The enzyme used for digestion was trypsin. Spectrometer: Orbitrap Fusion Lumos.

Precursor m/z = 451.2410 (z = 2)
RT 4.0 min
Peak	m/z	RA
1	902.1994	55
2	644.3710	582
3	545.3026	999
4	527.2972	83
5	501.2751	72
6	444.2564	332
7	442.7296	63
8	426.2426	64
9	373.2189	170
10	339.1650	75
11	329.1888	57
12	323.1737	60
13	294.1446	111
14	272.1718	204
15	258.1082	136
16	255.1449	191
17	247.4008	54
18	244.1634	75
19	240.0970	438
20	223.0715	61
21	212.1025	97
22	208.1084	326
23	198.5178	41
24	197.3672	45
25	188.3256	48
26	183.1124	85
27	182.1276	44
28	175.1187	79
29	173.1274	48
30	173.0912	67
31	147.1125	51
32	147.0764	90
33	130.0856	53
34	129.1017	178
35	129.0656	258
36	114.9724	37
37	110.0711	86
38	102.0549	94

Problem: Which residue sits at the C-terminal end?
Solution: Arginine, written R.

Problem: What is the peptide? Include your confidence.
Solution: {"EQVTATPR": "confident"}

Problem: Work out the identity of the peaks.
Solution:
m/z 102.0549: a1
m/z 173.0912: TA internal
m/z 175.1187: y1
m/z 240.0970: b2-H2O
m/z 255.1449: y2-NH3
m/z 258.1082: b2
m/z 272.1718: y2
m/z 339.1650: b3-H2O
m/z 373.2189: y3
m/z 426.2426: y4-H2O
m/z 442.7296: parent-NH3++
m/z 444.2564: y4
m/z 527.2972: y5-H2O
m/z 545.3026: y5
m/z 644.3710: y6

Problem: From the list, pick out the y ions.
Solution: y1, y2, y3, y4, y5 and y6.

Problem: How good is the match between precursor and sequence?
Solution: Error in ppm: +1.1 (calculated m/z 451.2405).